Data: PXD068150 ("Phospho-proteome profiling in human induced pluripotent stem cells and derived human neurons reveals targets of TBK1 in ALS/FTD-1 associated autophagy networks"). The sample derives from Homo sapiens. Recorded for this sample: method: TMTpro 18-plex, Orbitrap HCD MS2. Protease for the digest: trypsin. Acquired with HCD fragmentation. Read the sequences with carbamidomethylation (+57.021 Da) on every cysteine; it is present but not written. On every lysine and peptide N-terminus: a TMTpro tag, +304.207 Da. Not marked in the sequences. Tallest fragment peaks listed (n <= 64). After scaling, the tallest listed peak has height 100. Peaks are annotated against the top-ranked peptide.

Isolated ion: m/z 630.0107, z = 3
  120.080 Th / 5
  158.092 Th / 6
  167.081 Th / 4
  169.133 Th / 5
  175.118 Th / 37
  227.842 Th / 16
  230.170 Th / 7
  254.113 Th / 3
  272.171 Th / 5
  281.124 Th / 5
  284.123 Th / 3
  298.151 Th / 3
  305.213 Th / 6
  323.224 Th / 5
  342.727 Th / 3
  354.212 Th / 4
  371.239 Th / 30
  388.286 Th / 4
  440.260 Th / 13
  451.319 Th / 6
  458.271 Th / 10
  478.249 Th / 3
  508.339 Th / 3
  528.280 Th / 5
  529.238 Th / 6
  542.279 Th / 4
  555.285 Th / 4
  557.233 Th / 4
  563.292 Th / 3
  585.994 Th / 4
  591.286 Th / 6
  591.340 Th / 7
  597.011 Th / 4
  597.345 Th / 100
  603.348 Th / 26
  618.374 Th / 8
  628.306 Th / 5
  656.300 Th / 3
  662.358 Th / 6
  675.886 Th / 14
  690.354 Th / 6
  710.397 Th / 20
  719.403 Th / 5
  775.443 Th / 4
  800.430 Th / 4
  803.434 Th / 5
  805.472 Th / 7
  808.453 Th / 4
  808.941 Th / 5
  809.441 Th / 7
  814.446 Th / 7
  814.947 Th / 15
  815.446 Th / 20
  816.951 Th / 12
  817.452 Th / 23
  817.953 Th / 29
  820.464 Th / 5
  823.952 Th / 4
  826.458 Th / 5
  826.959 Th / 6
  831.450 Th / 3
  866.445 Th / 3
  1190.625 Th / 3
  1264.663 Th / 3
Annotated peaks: [(305.213, "cleaved tag"), (451.319, "y(1)"), (478.249, "b(5)(2+)"), (508.339, "y(2)"), (542.279, "b(7)(2+)"), (597.345, "prec-H3PO4(3+)"), (805.472, "y(5)")]
Match: VIRS[Phospho]DGAPAEGK (0.90)
Modifications: phosphorylation on S4; Molecular formula: C66[13C]14H137N18[15N]4O27P; Monoisotopic mass: 1887.0112 Da; Intensity explained: 21%; Backbone bonds with an ion: 4 of 11; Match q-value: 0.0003; From protein: THO complex subunit 5 (THOC5, Q13769); Location: 13-24; Order not fixed by the main ion series: V1-D5, G6-A7, P8-E10